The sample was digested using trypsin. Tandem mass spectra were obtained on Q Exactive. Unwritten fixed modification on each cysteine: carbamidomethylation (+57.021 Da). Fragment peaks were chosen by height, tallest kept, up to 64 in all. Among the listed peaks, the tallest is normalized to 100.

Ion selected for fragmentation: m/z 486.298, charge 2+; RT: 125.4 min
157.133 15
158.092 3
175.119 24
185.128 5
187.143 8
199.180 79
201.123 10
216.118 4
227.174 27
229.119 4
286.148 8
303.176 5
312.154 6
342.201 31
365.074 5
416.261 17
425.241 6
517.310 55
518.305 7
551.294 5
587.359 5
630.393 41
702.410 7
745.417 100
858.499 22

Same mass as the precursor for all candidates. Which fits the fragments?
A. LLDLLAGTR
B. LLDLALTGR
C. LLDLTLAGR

Answer: C
The counts of b and y ions that match are 7 for A, 7 for B and 9 for C.

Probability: 99%
Peak assignments: {"175.119": "y(1)", "303.176": "y(3)", "416.261": "y(4)", "517.310": "y(5)", "630.393": "y(6)", "745.417": "y(7)", "858.499": "y(8)", "227.174": "b(2)", "342.201": "b(3)", "158.092": "y(1)-NH3", "286.148": "y(3)-NH3", "199.180": "a(2)", "157.133": "int. LA-CO", "185.128": "int. LA", "201.123": "int. LD-CO", "229.119": "int. LD"}